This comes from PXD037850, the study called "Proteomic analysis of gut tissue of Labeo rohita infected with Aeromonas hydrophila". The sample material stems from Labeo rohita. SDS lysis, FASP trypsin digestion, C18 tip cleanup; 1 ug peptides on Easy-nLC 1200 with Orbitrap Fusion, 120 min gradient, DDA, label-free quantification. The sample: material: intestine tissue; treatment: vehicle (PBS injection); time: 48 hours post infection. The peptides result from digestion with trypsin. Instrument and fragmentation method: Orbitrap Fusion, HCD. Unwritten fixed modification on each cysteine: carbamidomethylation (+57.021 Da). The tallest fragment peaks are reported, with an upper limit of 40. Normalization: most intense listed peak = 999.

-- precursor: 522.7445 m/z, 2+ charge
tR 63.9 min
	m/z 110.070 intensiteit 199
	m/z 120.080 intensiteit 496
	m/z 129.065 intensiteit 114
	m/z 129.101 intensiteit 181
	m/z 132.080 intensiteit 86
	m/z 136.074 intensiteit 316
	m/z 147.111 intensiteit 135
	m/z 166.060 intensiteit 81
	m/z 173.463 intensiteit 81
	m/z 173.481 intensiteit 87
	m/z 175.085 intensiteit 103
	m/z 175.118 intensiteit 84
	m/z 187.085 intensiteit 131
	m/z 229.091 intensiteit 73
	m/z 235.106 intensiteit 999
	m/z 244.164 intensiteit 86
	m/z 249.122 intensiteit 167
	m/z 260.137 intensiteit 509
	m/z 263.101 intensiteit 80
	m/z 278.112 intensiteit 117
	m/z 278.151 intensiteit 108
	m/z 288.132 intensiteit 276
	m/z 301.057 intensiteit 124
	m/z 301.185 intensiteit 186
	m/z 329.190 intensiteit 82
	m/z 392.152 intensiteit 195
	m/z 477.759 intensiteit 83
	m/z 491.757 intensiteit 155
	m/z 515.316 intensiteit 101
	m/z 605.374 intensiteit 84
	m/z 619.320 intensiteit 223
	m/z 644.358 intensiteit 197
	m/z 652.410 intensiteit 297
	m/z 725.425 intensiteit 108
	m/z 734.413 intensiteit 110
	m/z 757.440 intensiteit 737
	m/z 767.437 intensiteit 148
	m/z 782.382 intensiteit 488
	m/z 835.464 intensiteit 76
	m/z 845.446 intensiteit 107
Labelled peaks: 120.080 is imm F, 129.101 is y1-H2O, 136.074 is imm Y, 147.111 is y1, 235.106 is a2, 263.101 is b2, 278.151 is y2, 392.152 is YNN internal, 619.320 is y5, 782.382 is y6
Candidate: DFYNNIMK
Match confidence: confident, 98%
Modifications: none
Matched intensity: 40%
Backbone bonds with an ion: 4 of 7
Probably mixed in: TWLETIGPK (2+, m/z 522.79): 244.164 is y2, 288.132 is b2, 301.185 is y3, 515.316 is y5, 644.358 is y6, 757.440 is y7